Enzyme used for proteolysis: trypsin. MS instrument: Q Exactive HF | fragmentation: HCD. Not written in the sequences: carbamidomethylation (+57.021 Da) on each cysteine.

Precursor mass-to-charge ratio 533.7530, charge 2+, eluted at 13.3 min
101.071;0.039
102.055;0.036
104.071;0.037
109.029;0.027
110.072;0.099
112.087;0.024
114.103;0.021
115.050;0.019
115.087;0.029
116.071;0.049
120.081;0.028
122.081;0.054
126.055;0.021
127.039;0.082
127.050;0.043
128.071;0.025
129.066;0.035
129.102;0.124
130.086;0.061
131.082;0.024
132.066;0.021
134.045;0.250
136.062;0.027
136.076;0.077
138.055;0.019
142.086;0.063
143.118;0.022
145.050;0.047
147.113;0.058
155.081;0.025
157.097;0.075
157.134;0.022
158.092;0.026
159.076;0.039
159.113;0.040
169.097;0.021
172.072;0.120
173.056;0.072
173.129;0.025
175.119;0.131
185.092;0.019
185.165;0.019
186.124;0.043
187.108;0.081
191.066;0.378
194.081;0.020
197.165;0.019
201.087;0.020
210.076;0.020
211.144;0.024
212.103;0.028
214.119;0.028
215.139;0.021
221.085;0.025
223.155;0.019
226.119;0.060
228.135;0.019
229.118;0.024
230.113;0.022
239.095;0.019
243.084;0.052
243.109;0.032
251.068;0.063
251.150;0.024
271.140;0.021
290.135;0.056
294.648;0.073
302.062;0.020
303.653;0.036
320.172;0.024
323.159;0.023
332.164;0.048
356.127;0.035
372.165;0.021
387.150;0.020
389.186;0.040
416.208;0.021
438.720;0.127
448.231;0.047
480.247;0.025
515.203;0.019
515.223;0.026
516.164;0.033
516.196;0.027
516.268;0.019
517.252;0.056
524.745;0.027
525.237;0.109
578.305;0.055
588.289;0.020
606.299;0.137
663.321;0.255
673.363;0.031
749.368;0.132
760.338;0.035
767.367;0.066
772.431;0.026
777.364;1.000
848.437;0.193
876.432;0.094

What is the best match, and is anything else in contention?
RYGASAGNVGD 99%

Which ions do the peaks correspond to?
101.071 internal GA-CO | 112.087 imm R-NH3 | 129.066 internal GA | 129.102 internal VG-CO | 131.082 internal AS-CO | 134.045 y1 | 136.076 imm Y | 157.097 internal VG | 159.076 internal AS | 172.072 internal GN | 173.056 y2-H2O | 186.124 internal NV-CO | 191.066 y2 | 212.103 internal ASA-H2O | 214.119 internal NV | 230.113 internal ASA | 243.109 internal AGN | 271.140 internal GNV | 290.135 y3 | 294.648 b6-H2O++ | 303.653 b6++ | 320.172 b2 | 323.159 b7-H2O++ | 332.164 b7++ | 387.150 y4-NH3 | 389.186 b8++ | 438.720 b9++ | 448.231 b4 | 517.252 b5-H2O | 524.745 precursor-H2O++ | 525.237 precursor-NH3++ | 578.305 a6 | 588.289 b6-H2O | 606.299 b6 | 663.321 b7 | 749.368 a8 | 760.338 b8-NH3 | 777.364 b8 | 848.437 a9 | 876.432 b9

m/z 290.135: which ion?
The ion y3 accounts for m/z 290.135: the last 3 residues (VGD), charge 1+.

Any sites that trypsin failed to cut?
It contains 1, located after R1.